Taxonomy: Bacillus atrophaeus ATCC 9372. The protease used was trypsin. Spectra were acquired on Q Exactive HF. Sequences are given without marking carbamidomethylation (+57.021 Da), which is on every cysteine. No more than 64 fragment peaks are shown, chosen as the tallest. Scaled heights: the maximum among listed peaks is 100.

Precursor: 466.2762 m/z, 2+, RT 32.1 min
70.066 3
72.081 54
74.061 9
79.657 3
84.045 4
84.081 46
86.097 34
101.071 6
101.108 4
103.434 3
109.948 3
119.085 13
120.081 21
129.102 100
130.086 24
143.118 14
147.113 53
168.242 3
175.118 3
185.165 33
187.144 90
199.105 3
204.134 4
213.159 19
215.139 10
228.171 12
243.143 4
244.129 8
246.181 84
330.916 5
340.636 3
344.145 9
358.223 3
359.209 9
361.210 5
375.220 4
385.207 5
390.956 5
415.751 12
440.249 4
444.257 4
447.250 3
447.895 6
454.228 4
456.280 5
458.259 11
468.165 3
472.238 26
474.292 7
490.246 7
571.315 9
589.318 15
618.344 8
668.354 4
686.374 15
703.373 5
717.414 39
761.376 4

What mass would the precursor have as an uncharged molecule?
The expression (m/z − 1.00728) × 2 evaluates to 930.538 Da.

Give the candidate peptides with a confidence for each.
TLKDIDVK
Est. probability: 99%

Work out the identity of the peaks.
immonium V at 72.081 | a1+ at 74.061 | immonium K-NH3 at 84.081 | immonium L/I at 86.097 | immonium K at 101.108 | y1-H2O+ at 129.102 | y1-NH3+ at 130.086 | y1+ at 147.113 | a2+ at 187.144 | b2+ at 215.139 | y2-H2O+ at 228.171 | int. KD at 244.129 | y2+ at 246.181 | int. DID at 344.145 | y6++ at 359.209 | y3+ at 361.210 | y7++ at 415.751 | b4-H2O+ at 440.249 | y4-H2O+ at 456.280 | b4+ at 458.259 | int. KDID at 472.238 | y4+ at 474.292 | y5+ at 589.318 | b6-H2O+ at 668.354 | b6+ at 686.374 | y6+ at 717.414

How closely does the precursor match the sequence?
The m/z should be 466.2766 in theory, so the error is -0.8 ppm.